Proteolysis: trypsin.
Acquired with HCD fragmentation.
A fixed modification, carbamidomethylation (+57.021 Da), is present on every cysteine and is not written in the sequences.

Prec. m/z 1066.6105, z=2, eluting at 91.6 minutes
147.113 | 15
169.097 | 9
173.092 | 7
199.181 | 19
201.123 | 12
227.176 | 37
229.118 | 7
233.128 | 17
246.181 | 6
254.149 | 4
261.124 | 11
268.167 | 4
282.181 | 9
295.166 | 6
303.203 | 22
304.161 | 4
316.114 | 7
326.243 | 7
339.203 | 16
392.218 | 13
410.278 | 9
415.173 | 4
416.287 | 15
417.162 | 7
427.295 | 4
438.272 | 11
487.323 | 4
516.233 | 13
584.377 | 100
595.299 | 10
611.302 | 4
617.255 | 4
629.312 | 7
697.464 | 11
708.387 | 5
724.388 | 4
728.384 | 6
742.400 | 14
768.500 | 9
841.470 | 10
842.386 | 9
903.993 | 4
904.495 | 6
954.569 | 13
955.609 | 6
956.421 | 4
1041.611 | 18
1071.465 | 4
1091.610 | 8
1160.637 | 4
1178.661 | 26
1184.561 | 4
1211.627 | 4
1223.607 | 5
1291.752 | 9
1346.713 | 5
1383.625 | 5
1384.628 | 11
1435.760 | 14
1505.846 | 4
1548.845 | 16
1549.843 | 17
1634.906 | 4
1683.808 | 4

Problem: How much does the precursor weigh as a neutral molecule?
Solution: From (m/z − 1.00728) × 2 we get 2131.206 Da.

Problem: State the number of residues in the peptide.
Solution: Peptide length = 20 residues.

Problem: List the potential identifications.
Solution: ILVTAEDVLHSWAIPALGVK, 99%

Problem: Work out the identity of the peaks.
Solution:
- 147.113: y1
- 246.181: y2
- 303.203: y3
- 416.287: y4
- 487.323: y5
- 584.377: y6
- 697.464: y7
- 768.500: y8
- 1041.611: y10
- 1291.752: y12
- 1505.846: y14
- 1634.906: y15
- 903.993: y17++
- 227.176: b2
- 326.243: b3
- 427.295: b4
- 742.400: b7
- 841.470: b8
- 1091.610: b10
- 1435.760: b13
- 1548.845: b14
- 724.388: b7-H2O
- 1160.637: b11-H2O
- 1346.713: b12-H2O
- 199.181: a2
- 169.097: int PA
- 173.092: int TA
- 201.123: int VT
- 282.181: int AIP
- 316.114: int AED
- 339.203: int PALG
- 417.162: int TAED
- 438.272: int PALGV
- 904.495: y17++ isotope
- 1549.843: b14 isotope

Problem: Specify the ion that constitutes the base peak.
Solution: m/z 584.377 is y6: the last 6 residues (PALGVK), charge 1+.

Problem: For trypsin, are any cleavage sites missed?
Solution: None present.